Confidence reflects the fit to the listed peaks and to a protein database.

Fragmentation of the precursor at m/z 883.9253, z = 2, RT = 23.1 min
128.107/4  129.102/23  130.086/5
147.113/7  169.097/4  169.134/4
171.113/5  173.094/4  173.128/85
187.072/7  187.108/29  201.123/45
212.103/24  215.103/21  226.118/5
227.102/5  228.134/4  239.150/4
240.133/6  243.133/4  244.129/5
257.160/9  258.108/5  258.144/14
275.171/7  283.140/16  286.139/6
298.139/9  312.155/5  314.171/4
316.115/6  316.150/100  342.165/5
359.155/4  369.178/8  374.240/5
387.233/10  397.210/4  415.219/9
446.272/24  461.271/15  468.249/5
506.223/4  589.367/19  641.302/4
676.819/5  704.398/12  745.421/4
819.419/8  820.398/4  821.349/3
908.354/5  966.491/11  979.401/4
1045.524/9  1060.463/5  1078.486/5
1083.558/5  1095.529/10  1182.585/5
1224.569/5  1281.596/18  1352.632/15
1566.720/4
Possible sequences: {"TVDVAGEEFDDKSVQK": 0.99}
Modifications: none
Theoretical neutral mass: 1765.8370 Da
Mass error: -0.6 ppm
Backbone bonds with an ion: 14 of 15
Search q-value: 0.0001
Specificity: one end was not made by the enzyme
Order not fixed by the main ion series: T1-V2
Explained peaks: y1 +K = 147.113 | y2 +Q = 275.171 | y3 +V = 374.240 | y4 +S = 461.271 | y5 +K = 589.367 | y6 +D = 704.398 | y7 +D = 819.419 | y8 +F = 966.491 | y9 +E = 1095.529 | y10 +E = 1224.569 | y11 +G = 1281.596 | y11++ = 641.302 | y12 +A = 1352.632 | y12++ = 676.819 | y14 +DV = 1566.720 | b2 +TV = 201.123 | b3 +D = 316.150 | b4 +V = 415.219 | y1-H2O = 129.102 | y1-NH3 = 130.086 | y2-H2O = 257.160 | y2-NH3 = 258.144 | b3-H2O = 298.139 | b4-H2O = 397.210 | b5-H2O = 468.249 | a2 = 173.128 | SV-H2O internal = 169.097 | VA internal = 171.113 | GE internal = 187.072 | SV internal = 187.108 | VD internal = 215.103 | VQ internal = 228.134 | DK internal = 244.129 | AGE internal = 258.108 | DVA internal = 286.139 | VDV internal = 314.171 | GEE internal = 316.115 | DDK internal = 359.155 | FDDK internal = 506.223

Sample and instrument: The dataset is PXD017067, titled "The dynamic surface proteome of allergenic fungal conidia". The study profiles surface-exposed and secreted proteins of allergenic fungal conidia by trypsin shaving, comparing the Aspergillus fumigatus surface proteome across growth temperatures and germination stages, and extends the comparison to Alternaria alternata, Penicillium rubens and Cladosporium herbarum. The sample: organism: Alternaria alternata; material: resting conidia. Proteins were cut into peptides with trypsin. The instrument was Q Exactive.